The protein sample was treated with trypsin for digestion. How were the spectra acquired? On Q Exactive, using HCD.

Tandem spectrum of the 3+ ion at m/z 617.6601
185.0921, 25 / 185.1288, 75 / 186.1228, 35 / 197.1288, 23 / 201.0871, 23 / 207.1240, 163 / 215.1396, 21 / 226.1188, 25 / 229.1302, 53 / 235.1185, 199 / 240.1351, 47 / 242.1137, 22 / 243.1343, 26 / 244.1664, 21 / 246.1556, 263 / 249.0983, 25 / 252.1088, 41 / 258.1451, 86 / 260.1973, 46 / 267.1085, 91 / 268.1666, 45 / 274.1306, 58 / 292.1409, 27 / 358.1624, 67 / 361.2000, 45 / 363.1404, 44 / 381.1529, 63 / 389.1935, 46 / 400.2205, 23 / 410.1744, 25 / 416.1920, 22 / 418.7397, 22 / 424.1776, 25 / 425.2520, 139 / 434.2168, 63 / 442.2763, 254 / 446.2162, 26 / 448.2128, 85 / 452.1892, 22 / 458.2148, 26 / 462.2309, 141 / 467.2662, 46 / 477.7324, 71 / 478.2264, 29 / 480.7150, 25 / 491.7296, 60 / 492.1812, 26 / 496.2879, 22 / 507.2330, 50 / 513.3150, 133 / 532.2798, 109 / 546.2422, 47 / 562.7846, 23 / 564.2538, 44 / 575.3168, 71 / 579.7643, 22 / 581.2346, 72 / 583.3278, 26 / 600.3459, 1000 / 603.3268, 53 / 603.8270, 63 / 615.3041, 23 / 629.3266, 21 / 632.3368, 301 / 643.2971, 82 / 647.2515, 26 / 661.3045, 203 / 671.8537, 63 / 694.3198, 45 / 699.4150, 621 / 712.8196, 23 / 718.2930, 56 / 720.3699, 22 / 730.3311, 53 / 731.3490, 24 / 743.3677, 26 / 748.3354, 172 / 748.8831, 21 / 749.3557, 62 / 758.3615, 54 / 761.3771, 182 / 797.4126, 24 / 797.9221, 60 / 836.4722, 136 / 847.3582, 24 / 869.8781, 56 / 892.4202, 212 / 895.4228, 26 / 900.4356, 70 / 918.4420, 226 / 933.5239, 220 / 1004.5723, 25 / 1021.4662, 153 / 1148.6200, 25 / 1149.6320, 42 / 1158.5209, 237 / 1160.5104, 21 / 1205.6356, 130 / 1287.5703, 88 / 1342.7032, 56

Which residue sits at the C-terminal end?
Arginine, written R.

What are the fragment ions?
246.16	y(2) +AR
442.28	y(4) +PV
513.32	y(5) +A
600.35	y(6) +S
699.42	y(7) +V
836.47	y(8) +H
418.74	y(8) 2+
933.52	y(9) +P
467.27	y(9) 2+
1004.57	y(10) +A
1148.62	y(12) +GS
1205.64	y(13) +G
603.33	y(13) 2+
1342.70	y(14) +H
671.85	y(14) 2+
720.37	y(15) 2+ +P
748.88	y(16) 2+ +G
797.41	y(17) 2+ +P
258.15	b(3) +AVS
918.44	b(11)
229.13	y(2)-NH3
425.25	y(4)-NH3
496.29	y(5)-NH3
240.14	b(3)-H2O
900.44	b(11)-H2O
185.09	internal-SP
197.13	internal-PV
207.12	internal-PH-CO
235.12	internal-PH
242.11	internal-SPG
252.11	internal-HGG
268.17	internal-APV
292.14	internal-GPH
389.19	internal-PGPH
446.22	internal-PGPHG
507.23	internal-PHGGSA
603.83	y(13) 2+ iso1

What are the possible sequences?
AVSPGPHGGSAPHVSAPVAR
Estimated probability: 0.99

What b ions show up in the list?
b3 and b11.

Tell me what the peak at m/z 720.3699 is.
The identity of the m/z 720.3699 peak is y(15) 2+: the last 15 residues (PHGGSAPHVSAPVAR), charge 2+.